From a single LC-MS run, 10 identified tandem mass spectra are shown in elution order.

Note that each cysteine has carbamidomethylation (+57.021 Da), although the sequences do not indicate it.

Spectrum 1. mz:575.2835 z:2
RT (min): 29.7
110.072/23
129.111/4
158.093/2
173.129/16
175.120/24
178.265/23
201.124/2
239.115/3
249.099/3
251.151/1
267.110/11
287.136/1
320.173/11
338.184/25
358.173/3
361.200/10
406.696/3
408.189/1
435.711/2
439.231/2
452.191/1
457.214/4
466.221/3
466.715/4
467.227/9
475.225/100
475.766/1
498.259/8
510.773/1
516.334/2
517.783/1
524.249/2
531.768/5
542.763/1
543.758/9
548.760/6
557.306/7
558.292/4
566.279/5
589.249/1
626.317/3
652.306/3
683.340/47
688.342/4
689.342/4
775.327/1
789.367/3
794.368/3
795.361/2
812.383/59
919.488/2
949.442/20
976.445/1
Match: SLHEGQHWR
How sure: 99%
Matched peaks:
m/z 110.072: H immonium
m/z 158.093: y1-NH3
m/z 173.129: a2
m/z 175.120: y1
m/z 201.124: b2
m/z 239.115: internal HE-CO
m/z 249.099: internal HE-H2O
m/z 251.151: internal LH
m/z 267.110: internal HE
m/z 320.173: b3-H2O
m/z 338.184: b3
m/z 361.200: y2
m/z 406.696: y6++
m/z 439.231: a4
m/z 452.191: internal HEGQ
m/z 466.221: y7-H2O++
m/z 466.715: y7-NH3++
m/z 467.227: b4
m/z 475.225: y7++
m/z 498.259: y3
m/z 524.249: b5
m/z 531.768: y8++
m/z 566.279: prec-H2O++
m/z 626.317: y4
m/z 652.306: b6
m/z 683.340: y5
m/z 789.367: b7
m/z 794.368: y6-H2O
m/z 795.361: y6-NH3
m/z 812.383: y6
m/z 949.442: y7

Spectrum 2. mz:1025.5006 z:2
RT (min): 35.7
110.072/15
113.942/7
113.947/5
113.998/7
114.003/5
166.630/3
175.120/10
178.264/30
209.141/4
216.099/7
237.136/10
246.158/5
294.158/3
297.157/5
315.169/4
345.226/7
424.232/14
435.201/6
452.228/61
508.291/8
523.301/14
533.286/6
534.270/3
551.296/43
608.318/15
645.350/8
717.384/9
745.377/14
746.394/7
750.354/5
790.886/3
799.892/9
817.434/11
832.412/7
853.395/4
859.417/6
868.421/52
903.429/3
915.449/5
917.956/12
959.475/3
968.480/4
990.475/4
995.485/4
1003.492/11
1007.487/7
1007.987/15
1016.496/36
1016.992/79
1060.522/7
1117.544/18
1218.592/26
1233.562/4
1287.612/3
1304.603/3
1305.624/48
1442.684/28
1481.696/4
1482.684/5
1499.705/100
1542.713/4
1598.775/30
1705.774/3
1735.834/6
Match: NTVHVGHSTGGGEATHYVAR
How sure: 99%
Matched peaks:
m/z 110.072: H immonium
m/z 175.120: y1
m/z 209.141: internal VH-CO
m/z 216.099: b2
m/z 237.136: internal VH
m/z 246.158: y2
m/z 294.158: internal HVG
m/z 297.157: b3-H2O
m/z 315.169: b3
m/z 345.226: y3
m/z 424.232: a4
m/z 435.201: b4-NH3
m/z 452.228: b4
m/z 508.291: y4
m/z 523.301: a5
m/z 533.286: b5-H2O
m/z 534.270: b5-NH3
m/z 551.296: b5
m/z 608.318: b6
m/z 645.350: y5
m/z 717.384: a7
m/z 745.377: b7
m/z 746.394: y6
m/z 750.354: y15++
m/z 790.886: y16-H2O++
m/z 799.892: y16++
m/z 817.434: y7
m/z 832.412: b8
m/z 853.395: b17++
m/z 859.417: y17-H2O++
m/z 868.421: y17++
m/z 915.449: b9-H2O
m/z 917.956: y18++
m/z 959.475: y19-H2O++
m/z 968.480: y19++
m/z 990.475: b10
m/z 1003.492: y9
m/z 1016.496: prec-H2O++
m/z 1016.992: prec-NH3++
m/z 1060.522: y10
m/z 1117.544: y11
m/z 1218.592: y12
m/z 1233.562: b13
m/z 1287.612: y13-H2O
m/z 1304.603: b14
m/z 1305.624: y13
m/z 1442.684: y14
m/z 1481.696: y15-H2O
m/z 1482.684: y15-NH3
m/z 1499.705: y15
m/z 1542.713: b16
m/z 1598.775: y16
m/z 1705.774: b17
m/z 1735.834: y17

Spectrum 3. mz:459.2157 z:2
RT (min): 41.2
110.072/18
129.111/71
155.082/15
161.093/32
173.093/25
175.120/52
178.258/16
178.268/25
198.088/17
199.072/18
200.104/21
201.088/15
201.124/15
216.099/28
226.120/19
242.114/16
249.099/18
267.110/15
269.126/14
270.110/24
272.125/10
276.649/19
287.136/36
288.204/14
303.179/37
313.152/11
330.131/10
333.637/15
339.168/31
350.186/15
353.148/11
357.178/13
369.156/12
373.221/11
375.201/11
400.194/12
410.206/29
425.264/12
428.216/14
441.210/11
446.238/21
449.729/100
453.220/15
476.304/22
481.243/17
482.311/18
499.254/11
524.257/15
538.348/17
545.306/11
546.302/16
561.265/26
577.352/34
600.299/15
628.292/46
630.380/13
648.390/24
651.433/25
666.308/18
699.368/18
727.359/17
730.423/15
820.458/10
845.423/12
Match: EVQAAEEAA
How sure: 99%
Matched peaks:
m/z 161.093: y2
m/z 201.124: a2
m/z 272.125: y3-H2O
m/z 339.168: b3-H2O
m/z 357.178: b3
m/z 410.206: b4-H2O
m/z 428.216: b4
m/z 481.243: b5-H2O
m/z 499.254: b5
m/z 600.299: a6
m/z 628.292: b6

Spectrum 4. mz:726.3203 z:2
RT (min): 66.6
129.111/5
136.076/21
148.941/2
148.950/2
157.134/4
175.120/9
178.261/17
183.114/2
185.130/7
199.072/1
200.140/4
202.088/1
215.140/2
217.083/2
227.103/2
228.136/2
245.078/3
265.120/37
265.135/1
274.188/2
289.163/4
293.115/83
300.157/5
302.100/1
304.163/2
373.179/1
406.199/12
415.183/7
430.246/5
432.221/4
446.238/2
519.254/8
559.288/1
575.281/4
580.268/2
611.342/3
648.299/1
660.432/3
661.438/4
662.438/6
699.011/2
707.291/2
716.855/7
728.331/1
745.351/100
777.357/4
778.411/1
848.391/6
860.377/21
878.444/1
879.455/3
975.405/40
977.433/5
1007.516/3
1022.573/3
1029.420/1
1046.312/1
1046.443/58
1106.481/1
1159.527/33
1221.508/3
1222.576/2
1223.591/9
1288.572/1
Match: YEIADDPESGAER
How sure: 99%
Matched peaks:
m/z 136.076: Y immonium
m/z 157.134: internal IA-CO
m/z 175.120: y1
m/z 185.130: internal IA
m/z 199.072: internal ES-H2O
m/z 217.083: internal ES
m/z 227.103: internal PE
m/z 265.120: a2
m/z 293.115: b2
m/z 300.157: internal IAD
m/z 302.100: internal ADD
m/z 304.163: y2
m/z 373.179: y7++
m/z 406.199: b3
m/z 415.183: internal IADD
m/z 432.221: y4
m/z 519.254: y5
m/z 580.268: y11++
m/z 648.299: y6
m/z 707.291: b6
m/z 728.331: y7-NH3
m/z 745.351: y7
m/z 860.377: y8
m/z 975.405: y9
m/z 1029.420: y10-NH3
m/z 1046.443: y10
m/z 1159.527: y11
m/z 1288.572: y12

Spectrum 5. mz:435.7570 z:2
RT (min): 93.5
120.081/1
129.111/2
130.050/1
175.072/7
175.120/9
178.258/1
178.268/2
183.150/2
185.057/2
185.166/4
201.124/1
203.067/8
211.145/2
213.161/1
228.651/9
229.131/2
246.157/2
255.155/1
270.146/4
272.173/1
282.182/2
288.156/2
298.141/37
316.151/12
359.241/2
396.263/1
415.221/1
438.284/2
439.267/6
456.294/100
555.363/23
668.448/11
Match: DSLVPLAR
How sure: 99%
Matched peaks:
m/z 175.072: a2
m/z 175.120: y1
m/z 183.150: internal PL-CO
m/z 185.057: b2-H2O
m/z 185.166: internal LV-CO
m/z 201.124: internal SL
m/z 203.067: b2
m/z 211.145: internal PL
m/z 213.161: internal LV
m/z 228.651: y4++
m/z 229.131: y2-NH3
m/z 246.157: y2
m/z 282.182: internal PLA
m/z 288.156: a3
m/z 298.141: b3-H2O
m/z 316.151: b3
m/z 359.241: y3
m/z 415.221: b4
m/z 438.284: y4-H2O
m/z 439.267: y4-NH3
m/z 456.294: y4
m/z 555.363: y5
m/z 668.448: y6

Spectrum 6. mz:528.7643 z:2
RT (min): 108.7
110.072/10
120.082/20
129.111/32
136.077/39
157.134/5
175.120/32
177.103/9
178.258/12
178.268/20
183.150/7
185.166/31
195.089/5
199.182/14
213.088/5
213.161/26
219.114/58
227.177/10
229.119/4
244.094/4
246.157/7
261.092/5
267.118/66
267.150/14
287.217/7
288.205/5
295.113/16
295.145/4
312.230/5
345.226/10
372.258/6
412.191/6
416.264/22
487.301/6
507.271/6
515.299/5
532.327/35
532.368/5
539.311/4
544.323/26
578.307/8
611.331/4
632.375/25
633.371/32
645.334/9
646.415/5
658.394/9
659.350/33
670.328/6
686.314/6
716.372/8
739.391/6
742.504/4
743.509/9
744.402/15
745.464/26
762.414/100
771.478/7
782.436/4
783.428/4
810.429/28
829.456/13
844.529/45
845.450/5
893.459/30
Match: YMETPFLR
How sure: 99%
Matched peaks:
m/z 120.082: F immonium
m/z 136.077: Y immonium
m/z 175.120: y1
m/z 267.118: a2
m/z 288.205: y2
m/z 295.113: b2
m/z 515.299: y4-NH3
m/z 532.327: y4
m/z 633.371: y5
m/z 744.402: y6-H2O
m/z 762.414: y6
m/z 893.459: y7

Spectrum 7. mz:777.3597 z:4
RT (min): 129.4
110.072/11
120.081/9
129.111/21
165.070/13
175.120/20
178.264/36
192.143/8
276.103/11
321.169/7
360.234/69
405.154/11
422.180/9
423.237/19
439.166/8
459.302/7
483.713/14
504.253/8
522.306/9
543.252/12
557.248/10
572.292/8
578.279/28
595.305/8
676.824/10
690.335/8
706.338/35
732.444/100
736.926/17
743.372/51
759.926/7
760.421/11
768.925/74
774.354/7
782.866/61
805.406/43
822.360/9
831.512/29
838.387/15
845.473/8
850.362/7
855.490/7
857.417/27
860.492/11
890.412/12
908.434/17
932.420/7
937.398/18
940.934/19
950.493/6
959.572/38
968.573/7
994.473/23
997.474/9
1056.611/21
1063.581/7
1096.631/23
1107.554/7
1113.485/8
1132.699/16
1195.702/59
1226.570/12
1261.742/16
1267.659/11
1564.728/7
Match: M(ox)QYYLHNFLTSQPDMNLHNPEVQDR
How sure: 99%
Matched peaks:
m/z 110.072: H immonium
m/z 120.081: F immonium
m/z 175.120: y1
m/z 276.103: b2
m/z 439.166: b3
m/z 483.713: b7++
m/z 557.248: b8++
m/z 676.824: y11++
m/z 743.372: y6
m/z 774.354: y13-NH3++
m/z 782.866: y13++
m/z 838.387: y14-NH3++
m/z 857.417: y7
m/z 890.412: y15++
m/z 932.420: y16-NH3++
m/z 940.934: y16++
m/z 994.473: y8
m/z 997.474: y17++
m/z 1107.554: y9
m/z 1113.485: b8
m/z 1226.570: b9
m/z 1564.728: y13

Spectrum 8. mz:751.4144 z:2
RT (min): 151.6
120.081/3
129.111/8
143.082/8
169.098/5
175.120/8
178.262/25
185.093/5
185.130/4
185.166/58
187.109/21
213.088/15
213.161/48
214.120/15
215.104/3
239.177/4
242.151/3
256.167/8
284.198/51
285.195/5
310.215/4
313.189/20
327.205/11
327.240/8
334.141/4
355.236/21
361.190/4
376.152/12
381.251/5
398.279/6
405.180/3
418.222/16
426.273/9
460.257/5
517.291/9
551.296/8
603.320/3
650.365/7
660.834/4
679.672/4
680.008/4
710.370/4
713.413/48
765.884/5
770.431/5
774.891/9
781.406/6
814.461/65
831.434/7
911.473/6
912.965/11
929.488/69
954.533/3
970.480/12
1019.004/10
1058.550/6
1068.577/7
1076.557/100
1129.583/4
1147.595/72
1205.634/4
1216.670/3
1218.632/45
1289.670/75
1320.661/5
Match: VIAAAFDTPVVGWR
How sure: 99%
Matched peaks:
m/z 120.081: F immonium
m/z 143.082: internal AA
m/z 175.120: y1
m/z 185.130: internal IA
m/z 185.166: a2
m/z 213.161: b2
m/z 214.120: internal AAA
m/z 256.167: internal IAA
m/z 284.198: b3
m/z 327.205: internal IAAA
m/z 327.240: a4
m/z 334.141: internal AFD
m/z 355.236: b4
m/z 361.190: internal AAAF
m/z 398.279: a5
m/z 405.180: internal AAFD
m/z 418.222: y3
m/z 426.273: b5
m/z 517.291: y4
m/z 713.413: y6
m/z 814.461: y7
m/z 911.473: y8-H2O
m/z 929.488: y8
m/z 1058.550: y9-H2O
m/z 1076.557: y9
m/z 1129.583: y10-H2O
m/z 1147.595: y10
m/z 1218.632: y11
m/z 1289.670: y12

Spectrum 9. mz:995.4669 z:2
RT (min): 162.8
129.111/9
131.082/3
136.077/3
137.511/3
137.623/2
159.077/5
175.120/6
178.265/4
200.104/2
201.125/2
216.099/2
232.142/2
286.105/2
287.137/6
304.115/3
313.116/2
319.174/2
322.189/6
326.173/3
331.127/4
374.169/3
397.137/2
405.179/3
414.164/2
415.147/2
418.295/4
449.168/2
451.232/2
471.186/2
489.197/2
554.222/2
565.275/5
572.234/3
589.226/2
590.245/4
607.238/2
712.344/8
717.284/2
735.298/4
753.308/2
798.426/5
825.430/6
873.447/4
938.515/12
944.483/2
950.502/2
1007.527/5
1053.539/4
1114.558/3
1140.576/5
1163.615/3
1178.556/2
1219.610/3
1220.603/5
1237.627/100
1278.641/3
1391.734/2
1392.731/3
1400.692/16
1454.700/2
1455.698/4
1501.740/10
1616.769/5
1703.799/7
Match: SAQSDTYPSDLLFNEFR
How sure: 99%
Matched peaks:
m/z 131.082: a2
m/z 136.077: Y immonium
m/z 159.077: b2
m/z 175.120: y1
m/z 200.104: internal AQ
m/z 216.099: internal QS
m/z 286.105: internal SDT-H2O
m/z 287.137: b3
m/z 304.115: internal SDT
m/z 313.116: internal QSD-H2O
m/z 322.189: y2
m/z 331.127: internal QSD
m/z 374.169: b4
m/z 451.232: y3
m/z 471.186: b5-H2O
m/z 489.197: b5
m/z 565.275: y4
m/z 572.234: b6-H2O
m/z 590.245: b6
m/z 712.344: y5
m/z 735.298: b7-H2O
m/z 753.308: b7
m/z 825.430: y6
m/z 938.515: y7
m/z 1053.539: y8
m/z 1140.576: y9
m/z 1219.610: y10-H2O
m/z 1220.603: y10-NH3
m/z 1237.627: y10
m/z 1400.692: y11
m/z 1501.740: y12
m/z 1616.769: y13
m/z 1703.799: y14

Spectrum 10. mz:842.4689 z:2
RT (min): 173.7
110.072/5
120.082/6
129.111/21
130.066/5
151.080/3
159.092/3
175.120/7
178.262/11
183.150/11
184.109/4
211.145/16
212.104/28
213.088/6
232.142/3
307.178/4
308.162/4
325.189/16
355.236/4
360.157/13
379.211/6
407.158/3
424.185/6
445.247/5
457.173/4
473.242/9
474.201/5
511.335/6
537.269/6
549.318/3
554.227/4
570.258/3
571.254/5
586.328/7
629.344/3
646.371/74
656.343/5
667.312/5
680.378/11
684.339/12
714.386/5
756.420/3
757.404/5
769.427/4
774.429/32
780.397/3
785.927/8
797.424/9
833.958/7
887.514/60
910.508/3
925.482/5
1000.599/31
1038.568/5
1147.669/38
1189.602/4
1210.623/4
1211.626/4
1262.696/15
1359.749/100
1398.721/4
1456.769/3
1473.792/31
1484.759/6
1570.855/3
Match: LPNPDFILQPGLFGR
How sure: 99%
Matched peaks:
m/z 120.082: F immonium
m/z 175.120: y1
m/z 183.150: a2
m/z 184.109: internal PN-CO
m/z 211.145: b2
m/z 212.104: internal PN
m/z 213.088: internal PD
m/z 232.142: y2
m/z 307.178: b3-H2O
m/z 308.162: b3-NH3
m/z 325.189: b3
m/z 355.236: internal ILQ
m/z 360.157: internal PDF
m/z 379.211: y3
m/z 424.185: internal PNPD
m/z 473.242: internal PDFI
m/z 474.201: internal NPDF
m/z 537.269: b5
m/z 549.318: y5
m/z 571.254: internal PNPDF
m/z 586.328: internal PDFIL
m/z 629.344: y6-NH3
m/z 646.371: y6
m/z 656.343: a6
m/z 667.312: b6-NH3
m/z 680.378: y12++
m/z 684.339: b6
m/z 714.386: internal PDFILQ
m/z 757.404: y7-NH3
m/z 769.427: a7
m/z 774.429: y7
m/z 780.397: b7-NH3
m/z 785.927: y14++
m/z 797.424: b7
m/z 833.958: prec-NH3++
m/z 887.514: y8
m/z 910.508: b8
m/z 1000.599: y9
m/z 1038.568: b9
m/z 1147.669: y10
m/z 1262.696: y11
m/z 1359.749: y12
m/z 1456.769: y13-NH3
m/z 1473.792: y13
m/z 1570.855: y14

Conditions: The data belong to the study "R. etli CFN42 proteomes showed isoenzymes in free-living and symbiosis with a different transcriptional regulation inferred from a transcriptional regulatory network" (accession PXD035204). The origin of the sample is Rhizobium etli CFN 42. Recorded for this sample: strain: CFN42; material: bacteroids from root nodules; setting: symbiosis with Phaseolus vulgaris; time: 18 days post-inoculation. The enzyme used for digestion was trypsin. For these measurements the instrument was LTQ and fragmentation was done by HCD.